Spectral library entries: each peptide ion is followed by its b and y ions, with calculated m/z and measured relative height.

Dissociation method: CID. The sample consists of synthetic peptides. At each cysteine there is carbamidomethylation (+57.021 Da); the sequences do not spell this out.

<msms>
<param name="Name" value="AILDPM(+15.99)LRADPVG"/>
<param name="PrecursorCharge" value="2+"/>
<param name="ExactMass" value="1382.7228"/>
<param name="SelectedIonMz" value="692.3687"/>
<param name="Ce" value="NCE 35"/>
<m_z>272.160 298.213 387.187 413.239 458.225 486.253 499.279 510.292 543.766 556.792 600.308 605.318 614.326 654.853 656.850 657.328 727.410 770.412 874.445 926.513 971.498 997.550 1086.525 1112.577 1199.609 1209.630</m_z>
<ab>360 90 70 240 30 440 10 10 150 60 559 230 140 999 60 70 50 90 30 110 899 160 480 949 170 10</ab>
<ann>"y3" "b3" "y4" "b4" "y5" "y9++" "b9++" "b5" "y10++" "b10++" "y11++" "b11++" "y6" "b12++" "y12++" "b6" "y7" "b7" "y8" "b8" "y9" "b9" "y10" "b10" "y11" "b11"</ann>
</msms>

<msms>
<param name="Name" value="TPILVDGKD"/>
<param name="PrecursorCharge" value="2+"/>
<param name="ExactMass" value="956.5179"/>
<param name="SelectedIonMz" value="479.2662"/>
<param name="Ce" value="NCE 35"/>
<m_z>199.108 262.140 267.132 312.192 319.161 380.216 412.747 425.276 428.742 434.188 524.344 533.257 639.371 646.341 696.393 759.425 824.488 856.477</m_z>
<ab>180 40 10 450 260 180 160 549 839 839 430 999 190 749 190 420 80 40</ab>
<ann>"b2" "y2" "y5++" "b3" "y3" "y7++" "b8++" "b4" "y8++" "y4" "b5" "y5" "b6" "y6" "b7" "y7" "b8" "y8"</ann>
</msms>

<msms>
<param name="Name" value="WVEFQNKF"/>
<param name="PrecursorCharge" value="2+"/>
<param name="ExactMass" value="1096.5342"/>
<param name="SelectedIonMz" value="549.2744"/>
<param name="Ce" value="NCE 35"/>
<m_z>166.086 268.645 286.155 294.181 342.179 406.701 408.224 415.198 456.235 466.735 536.283 562.266 683.351 690.325 804.367 812.394 911.462 932.462</m_z>
<ab>170 20 370 90 20 40 120 170 20 719 90 60 280 80 100 999 50 230</ab>
<ann>"y1" "y4++" "b2" "y2" "y5++" "y6++" "y3" "b3" "y7++" "b7++" "y4" "b4" "y5" "b5" "b6" "y6" "y7" "b7"</ann>
</msms>

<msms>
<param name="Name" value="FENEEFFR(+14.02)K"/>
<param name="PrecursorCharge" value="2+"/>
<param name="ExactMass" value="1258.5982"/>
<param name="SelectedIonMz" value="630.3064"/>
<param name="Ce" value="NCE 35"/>
<m_z>277.118 317.230 370.708 391.161 435.229 464.298 492.251 520.204 557.254 611.366 649.246 740.409 796.315 869.452 943.383 983.495 1112.537 1113.500</m_z>
<ab>190 70 20 80 30 200 999 100 290 509 40 569 20 270 10 549 30 120</ab>
<ann>"b2" "y2" "y5++" "b3" "y6++" "y3" "y7++" "b4" "b8++" "y4" "b5" "y5" "b6" "y6" "b7" "y7" "y8" "b8"</ann>
</msms>

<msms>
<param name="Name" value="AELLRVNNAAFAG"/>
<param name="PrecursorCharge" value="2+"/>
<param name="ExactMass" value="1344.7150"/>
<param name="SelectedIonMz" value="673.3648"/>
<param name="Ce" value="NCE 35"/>
<m_z>294.145 314.171 365.182 427.255 436.219 491.277 526.796 550.262 573.325 583.356 600.330 635.849 637.846 664.305 682.425 763.373 796.468 910.510 919.474 981.548 1032.558 1052.585 1145.643 1199.653</m_z>
<ab>90 20 40 20 30 30 160 70 70 120 979 999 50 310 70 40 60 70 80 150 10 310 10 30</ab>
<ann>"y3" "b3" "y4" "b4" "y5" "b9++" "b10++" "y6" "y11++" "b5" "b11++" "b12++" "y12++" "y7" "b6" "y8" "b7" "b8" "y9" "b9" "y10" "b10" "y11" "b11"</ann>
</msms>

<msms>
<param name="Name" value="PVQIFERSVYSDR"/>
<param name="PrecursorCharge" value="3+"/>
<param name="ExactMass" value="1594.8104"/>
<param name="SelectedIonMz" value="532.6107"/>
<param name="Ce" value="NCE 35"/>
<m_z>175.119 197.128 325.187 377.178 435.745 438.271 441.725 479.261 506.246 540.241 579.781 636.323 639.310 700.352 711.357 726.342 749.886</m_z>
<ab>20 70 90 20 40 30 40 50 50 100 170 430 10 999 40 20 170</ab>
<ann>"y1" "b2" "b3" "y3" "b7++" "b4" "y7++" "b8++" "y8++" "y4" "y9++" "y10++" "y5" "y11++" "b12++" "y6" "y12++"</ann>
</msms>

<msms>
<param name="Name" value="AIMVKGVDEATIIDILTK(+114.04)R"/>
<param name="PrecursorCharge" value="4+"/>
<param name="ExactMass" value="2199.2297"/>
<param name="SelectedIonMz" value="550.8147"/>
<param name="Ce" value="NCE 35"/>
<m_z>185.128 316.169 417.257 486.795 501.279 518.305 543.332 593.861 596.007 629.380 631.389 671.376 672.710 693.901 728.889 751.415</m_z>
<ab>30 10 10 20 10 40 10 40 20 90 20 10 999 20 10 10</ab>
<ann>"b2" "b3" "y2" "y7++" "y12+++" "y3" "b5" "y9++" "y15+++" "y10++" "y4" "b13++" "y17+++" "y11++" "b14++" "y12++"</ann>
</msms>

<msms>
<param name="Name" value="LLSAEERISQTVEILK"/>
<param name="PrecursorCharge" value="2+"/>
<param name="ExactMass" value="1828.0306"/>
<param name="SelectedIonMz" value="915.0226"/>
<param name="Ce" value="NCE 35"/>
<m_z>260.197 373.281 385.245 459.269 500.277 502.324 514.287 564.306 593.861 601.392 614.830 643.330 658.383 664.364 702.440 722.904 728.886 758.422 785.428 799.431 801.938 830.498 841.970 858.481 999.547 1030.614 1127.605 1186.715 1228.653 1315.758 1327.722 1444.801 1456.764 1569.848 1602.870 1682.932</m_z>
<ab>83 183 83 117 83 233 50 50 150 150 266 83 316 117 216 100 433 166 283 516 366 266 200 216 316 166 500 183 266 100 483 33 849 999 33 666</ab>
<ann>"y2" "y3" "b4" "y8++" "b9++" "y4" "b5" "b10++" "y10++" "y5" "b11++" "b6" "y11++" "b12++" "y6" "y12++" "b13++" "y13++" "b14++" "b7" "y14++" "y7" "b15++" "y15++" "b9" "y9" "b10" "y10" "b11" "y11" "b12" "y12" "b13" "b14" "y14" "b15"</ann>
</msms>

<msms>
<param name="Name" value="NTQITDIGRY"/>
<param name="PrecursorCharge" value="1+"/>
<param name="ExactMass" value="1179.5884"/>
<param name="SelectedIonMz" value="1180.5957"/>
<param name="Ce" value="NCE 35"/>
<m_z>395.204 457.241 508.288 623.315 673.315 724.362 786.399 837.446 965.505 999.522 1066.553</m_z>
<ab>40 50 999 50 30 30 20 20 30 270 60</ab>
<ann>"y3" "b4" "y4" "y5" "b6" "y6" "b7" "y7" "y8" "b9" "y9"</ann>
</msms>